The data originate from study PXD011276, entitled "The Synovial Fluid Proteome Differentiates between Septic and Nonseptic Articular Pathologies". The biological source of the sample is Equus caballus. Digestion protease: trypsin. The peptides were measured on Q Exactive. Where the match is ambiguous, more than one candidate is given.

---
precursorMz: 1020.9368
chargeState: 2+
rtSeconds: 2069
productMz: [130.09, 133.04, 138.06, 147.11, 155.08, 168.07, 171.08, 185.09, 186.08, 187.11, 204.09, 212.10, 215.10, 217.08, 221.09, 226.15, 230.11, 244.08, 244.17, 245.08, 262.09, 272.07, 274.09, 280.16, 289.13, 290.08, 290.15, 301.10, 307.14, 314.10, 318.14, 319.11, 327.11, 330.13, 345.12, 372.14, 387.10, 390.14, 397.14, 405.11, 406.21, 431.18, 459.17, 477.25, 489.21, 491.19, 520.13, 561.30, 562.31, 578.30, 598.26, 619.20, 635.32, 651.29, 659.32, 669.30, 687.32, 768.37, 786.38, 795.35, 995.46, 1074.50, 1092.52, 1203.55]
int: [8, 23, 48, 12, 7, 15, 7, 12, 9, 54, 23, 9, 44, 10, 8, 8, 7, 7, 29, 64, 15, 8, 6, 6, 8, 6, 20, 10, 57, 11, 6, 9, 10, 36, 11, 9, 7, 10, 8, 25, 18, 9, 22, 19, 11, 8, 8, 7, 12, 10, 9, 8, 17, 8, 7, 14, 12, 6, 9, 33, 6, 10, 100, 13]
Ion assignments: y1-NH3 at 130.09, immonium C(cam) at 133.04, y1 at 147.11, PS internal at 185.09, a2 at 187.11, TQ-H2O internal at 212.10, b2 at 215.10, DE-CO internal at 217.08, TQ internal at 230.11, C[Carbamidomethyl]T-H2O internal at 244.08, DE internal at 245.08, C[Carbamidomethyl]T internal at 262.09, EC[Carbamidomethyl]-H2O internal at 272.07, y2-H2O at 289.13, EC[Carbamidomethyl] internal at 290.08, C[Carbamidomethyl]GT-H2O internal at 301.10, y2 at 307.14, C[Carbamidomethyl]GT internal at 319.11, b3 at 330.13, DEC[Carbamidomethyl]-H2O internal at 387.10, C[Carbamidomethyl]GTA internal at 390.14, DEC[Carbamidomethyl] internal at 405.11, y3 at 406.21, a4 at 431.18, b4 at 459.17, y4 at 477.25, C[Carbamidomethyl]TTQ internal at 491.19, y5 at 578.30, b5 at 619.20, y6 at 635.32, y7 at 795.35, y9 at 995.46, y10-H2O at 1074.50, y10 at 1092.52, y11-NH3 at 1203.55
Best match: DVDEC[Carbamidomethyl]TTQPSIC[Carbamidomethyl]GTAVC[Carbamidomethyl]K - confident, 99%
PTMs: carbamidomethylation on C5, carbamidomethylation on C12 and carbamidomethylation on C17; Elemental formula: C80H133N23O33S3; Monoisotopic mass: 2039.8598 Da; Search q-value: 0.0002; Source protein: Vitamin K-dependent protein S (PROS1, A0A3Q2HAN3); Protein positions: 438-455; Protein's organism: Equus caballus; Residues whose order the peaks leave open: D1-V2, T6-Q8, S10-I11